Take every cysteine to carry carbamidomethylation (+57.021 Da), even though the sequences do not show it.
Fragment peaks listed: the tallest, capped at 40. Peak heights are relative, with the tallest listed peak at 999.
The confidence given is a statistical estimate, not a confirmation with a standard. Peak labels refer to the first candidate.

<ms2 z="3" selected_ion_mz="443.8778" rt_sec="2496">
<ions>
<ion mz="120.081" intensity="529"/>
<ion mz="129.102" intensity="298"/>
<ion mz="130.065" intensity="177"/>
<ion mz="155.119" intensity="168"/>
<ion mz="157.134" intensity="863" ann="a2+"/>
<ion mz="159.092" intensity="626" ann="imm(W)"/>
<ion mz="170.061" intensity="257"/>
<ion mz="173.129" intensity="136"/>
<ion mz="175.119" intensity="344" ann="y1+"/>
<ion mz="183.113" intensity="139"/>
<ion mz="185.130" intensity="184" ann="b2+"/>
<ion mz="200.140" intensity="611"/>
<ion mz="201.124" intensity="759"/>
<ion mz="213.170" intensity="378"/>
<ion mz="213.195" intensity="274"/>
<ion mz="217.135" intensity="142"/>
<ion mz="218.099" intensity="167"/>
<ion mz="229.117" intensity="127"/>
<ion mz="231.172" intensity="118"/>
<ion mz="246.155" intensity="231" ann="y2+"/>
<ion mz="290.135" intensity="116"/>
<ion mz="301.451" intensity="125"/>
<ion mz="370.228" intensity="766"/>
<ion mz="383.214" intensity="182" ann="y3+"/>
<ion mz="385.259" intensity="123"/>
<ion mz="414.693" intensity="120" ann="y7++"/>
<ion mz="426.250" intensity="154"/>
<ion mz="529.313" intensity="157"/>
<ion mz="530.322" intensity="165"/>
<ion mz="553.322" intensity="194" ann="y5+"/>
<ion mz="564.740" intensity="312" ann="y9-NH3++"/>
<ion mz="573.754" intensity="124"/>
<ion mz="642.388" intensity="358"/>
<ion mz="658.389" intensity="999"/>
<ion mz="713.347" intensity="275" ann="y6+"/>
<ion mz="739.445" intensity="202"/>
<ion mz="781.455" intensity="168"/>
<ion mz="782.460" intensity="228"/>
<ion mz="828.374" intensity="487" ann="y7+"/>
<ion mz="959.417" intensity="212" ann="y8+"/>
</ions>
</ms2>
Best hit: AIWMDCGIHAR (confidence 99%)
Modified residues: only the fixed ones | Formula: C57H88N18O15S2 | Calculated monoisotopic mass: 1328.6118 Da | Precursor mass error: -0.2 ppm | Explained intensity: 34% | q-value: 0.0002 | From protein: Carboxypeptidase O (cpo, B8JLQ9) | Protein's organism: Danio rerio | Neutral mass: 1328.612 Da | Residues the ladder does not order: A1-I2, G7-I8

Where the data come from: This one is from Danio rerio. Sample conditions: material: gastrointestinal tract. Digestion protease: trypsin. Setup: Q Exactive HF, HCD.